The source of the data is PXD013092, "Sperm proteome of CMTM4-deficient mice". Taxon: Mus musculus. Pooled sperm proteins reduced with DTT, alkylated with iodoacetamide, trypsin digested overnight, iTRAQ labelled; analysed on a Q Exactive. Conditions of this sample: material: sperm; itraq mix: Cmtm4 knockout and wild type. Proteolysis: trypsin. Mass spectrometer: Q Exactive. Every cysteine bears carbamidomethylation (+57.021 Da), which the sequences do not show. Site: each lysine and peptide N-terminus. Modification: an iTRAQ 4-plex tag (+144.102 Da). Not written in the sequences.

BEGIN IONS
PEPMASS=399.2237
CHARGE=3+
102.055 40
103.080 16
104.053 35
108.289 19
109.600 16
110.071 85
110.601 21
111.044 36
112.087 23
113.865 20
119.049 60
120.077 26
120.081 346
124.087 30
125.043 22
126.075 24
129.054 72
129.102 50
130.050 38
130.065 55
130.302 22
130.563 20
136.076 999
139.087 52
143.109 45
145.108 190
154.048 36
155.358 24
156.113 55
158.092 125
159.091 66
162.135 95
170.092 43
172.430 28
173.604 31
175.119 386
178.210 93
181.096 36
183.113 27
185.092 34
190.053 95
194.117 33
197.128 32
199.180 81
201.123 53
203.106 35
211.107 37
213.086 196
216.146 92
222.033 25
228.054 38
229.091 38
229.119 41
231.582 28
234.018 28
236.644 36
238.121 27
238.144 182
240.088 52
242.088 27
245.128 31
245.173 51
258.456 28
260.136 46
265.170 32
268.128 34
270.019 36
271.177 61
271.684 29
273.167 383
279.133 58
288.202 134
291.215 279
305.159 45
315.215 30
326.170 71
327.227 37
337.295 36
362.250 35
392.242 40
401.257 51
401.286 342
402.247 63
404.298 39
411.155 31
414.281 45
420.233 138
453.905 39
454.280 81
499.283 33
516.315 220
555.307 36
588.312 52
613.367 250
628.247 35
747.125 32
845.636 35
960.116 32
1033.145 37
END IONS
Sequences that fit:
1. QFYPDLIR	almost certain, 99%
Chemical formula: C54[13C]3H86N13[15N]O14
Calculated mass: 1194.6519 Da
Mass error: -2.2 ppm
Matched intensity: 54%
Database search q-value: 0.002
Measured neutral mass: 1194.649 Da
Residues whose order the peaks leave open: none
Peak assignments:
136.076	imm(Y)
175.119	y1
273.167	b1
120.081	imm(F)
401.286	y3
613.367	y5
516.315	y4
213.086	internal PD
145.108	whole tag
420.233	b2
288.202	y2
158.092	y1-NH3
326.170	internal PDL
271.177	y2-NH3
201.123	internal DL-CO
245.173	a1
229.119	internal DL
392.242	a2
555.307	a3
185.092	internal PD-CO
499.283	y4-NH3
112.087	imm(R-NH3)